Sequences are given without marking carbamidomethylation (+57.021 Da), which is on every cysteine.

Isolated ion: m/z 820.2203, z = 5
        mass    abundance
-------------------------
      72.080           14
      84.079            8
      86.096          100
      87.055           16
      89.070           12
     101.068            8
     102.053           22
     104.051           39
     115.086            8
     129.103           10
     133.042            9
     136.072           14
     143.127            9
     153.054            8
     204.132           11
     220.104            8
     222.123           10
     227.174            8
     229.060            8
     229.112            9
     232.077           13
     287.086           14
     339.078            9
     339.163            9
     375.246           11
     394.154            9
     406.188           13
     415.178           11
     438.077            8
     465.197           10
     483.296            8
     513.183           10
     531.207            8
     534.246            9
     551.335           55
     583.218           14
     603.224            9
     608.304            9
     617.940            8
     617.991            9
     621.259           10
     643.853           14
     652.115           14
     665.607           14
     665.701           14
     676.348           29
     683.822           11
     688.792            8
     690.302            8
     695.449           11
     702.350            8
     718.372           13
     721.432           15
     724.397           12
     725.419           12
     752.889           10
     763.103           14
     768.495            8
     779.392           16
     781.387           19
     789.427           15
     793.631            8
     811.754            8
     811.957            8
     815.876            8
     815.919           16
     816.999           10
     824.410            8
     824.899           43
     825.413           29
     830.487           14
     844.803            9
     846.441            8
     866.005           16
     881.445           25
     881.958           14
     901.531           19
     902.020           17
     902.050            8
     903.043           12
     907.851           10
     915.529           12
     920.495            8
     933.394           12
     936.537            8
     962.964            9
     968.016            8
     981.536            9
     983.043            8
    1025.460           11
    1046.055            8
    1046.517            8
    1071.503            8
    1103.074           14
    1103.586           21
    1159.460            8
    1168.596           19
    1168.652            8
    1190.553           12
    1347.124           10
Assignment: AIGQIKPAGVEVHFIVAACENMISGTGMRPGDIVTASN[Deamidated]GK
Confidence: 0.85
Molecular formula: C176H290N50O56S3 | Monoisotopic mass: 4096.0544 Da | Mass error: +2.6 ppm | Intensity explained: 34% | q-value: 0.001 | Neutral mass: 4096.065 Da | Residues whose order the peaks leave open: A1-I5, K6-F14, I15-V16, G27-A36, S37-N38, G39-K40
Labelled peaks: [(72.080, "immonium V"), (86.096, "immonium L/I"), (87.055, "immonium N"), (104.051, "immonium M"), (129.103, "y1-18"), (133.042, "immonium C(cam)"), (204.132, "y2"), (406.188, "y4"), (483.296, "b5"), (702.350, "y14^2+"), (724.397, "b14^2+"), (752.889, "y15^2+"), (779.392, "b22^3+"), (781.387, "y16^2+"), (824.899, "y17^2+"), (830.487, "b16^2+"), (866.005, "b17^2+"), (881.445, "y18^2+"), (901.531, "b18^2+"), (981.536, "b19^2+"), (1046.055, "b20^2+"), (1103.074, "b21^2+"), (1168.596, "b22^2+")]

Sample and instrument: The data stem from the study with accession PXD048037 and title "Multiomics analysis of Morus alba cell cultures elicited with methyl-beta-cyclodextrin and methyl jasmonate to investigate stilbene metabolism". The sample comes from Morus alba. Sample conditions: material: suspension culture cells; extract: total protein, phenol extraction, tryptic digest; time: 72 h. The digestion used trypsin. Recorded with CID fragmentation (instrument: 6550 iFunnel Q-TOF LC/MS).